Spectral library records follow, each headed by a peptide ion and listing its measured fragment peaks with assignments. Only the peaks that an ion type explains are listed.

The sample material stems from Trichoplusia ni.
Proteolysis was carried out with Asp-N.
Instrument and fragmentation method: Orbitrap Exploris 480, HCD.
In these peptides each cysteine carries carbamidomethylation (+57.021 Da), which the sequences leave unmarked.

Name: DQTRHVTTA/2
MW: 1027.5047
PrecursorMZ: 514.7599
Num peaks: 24
175.108 13 int(TT-CO)
185.092 9 int(TT-H2O)
191.103 32 y2
203.103 24 int(TT)
227.067 7 b2-NH3
230.114 6 int(QT)
244.093 10 b2
319.654 48 b5 2+
338.181 6 int(HVT)
369.189 21 b6 2+
410.707 35 b7-H2O 2+
419.713 22 b7 2+
461.230 12 b8-H2O 2+
501.242 17 b4
505.757 8 prec-H2O 2+
610.307 8 a5
638.301 100 b5
684.383 9 y6
709.376 18 a6
737.371 34 b6
785.429 14 y7
810.426 8 a7
820.406 13 b7-H2O
838.419 11 b7
Match confidence: 99%